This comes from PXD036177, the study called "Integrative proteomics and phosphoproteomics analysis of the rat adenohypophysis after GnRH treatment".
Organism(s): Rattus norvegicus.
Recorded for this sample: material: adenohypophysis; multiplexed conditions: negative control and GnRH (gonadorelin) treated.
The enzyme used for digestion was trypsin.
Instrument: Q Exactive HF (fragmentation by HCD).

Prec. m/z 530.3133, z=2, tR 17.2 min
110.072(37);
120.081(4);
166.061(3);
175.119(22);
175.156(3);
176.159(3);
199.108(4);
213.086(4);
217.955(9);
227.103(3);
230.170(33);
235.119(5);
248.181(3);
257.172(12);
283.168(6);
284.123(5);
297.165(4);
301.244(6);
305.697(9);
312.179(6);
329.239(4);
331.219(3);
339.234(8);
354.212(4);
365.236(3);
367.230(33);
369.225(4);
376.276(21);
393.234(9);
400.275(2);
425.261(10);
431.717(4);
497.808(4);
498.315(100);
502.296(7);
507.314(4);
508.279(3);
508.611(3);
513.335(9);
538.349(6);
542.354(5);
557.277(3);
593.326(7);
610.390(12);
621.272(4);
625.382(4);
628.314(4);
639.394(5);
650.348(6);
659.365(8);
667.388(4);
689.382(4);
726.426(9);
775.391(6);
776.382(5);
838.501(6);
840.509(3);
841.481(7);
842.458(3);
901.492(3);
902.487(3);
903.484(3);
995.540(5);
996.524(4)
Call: (tmt)-VAAAM(ox)PVR (prob. 90%)
PTMs: a TMT 6/10/11-plex tag on the N-terminus and oxidation on M5
Error: +1.0 ppm
Bonds covered: 5 of 7
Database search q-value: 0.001
Assignments:
* 175.12 = y1 +R
* 329.24 = b1 +(tmt)-V
* 400.28 = b2 +A
* 542.35 = b4 +AA
* 689.38 = b5 +M(ox)
* 354.21 = y3-NH3
* 667.39 = y7-CH4SO
* 301.24 = a1
* 498.32 = p-CH4SO²⁺
* 230.17 = intact tag
Likely interfering peptide: (tmt)-HPEGPDSTILHR (3+, m/z 529.95): y2 312.18, y3 425.26, y4 538.35, b3 593.33, y5 639.39, b4 650.35, y6 726.43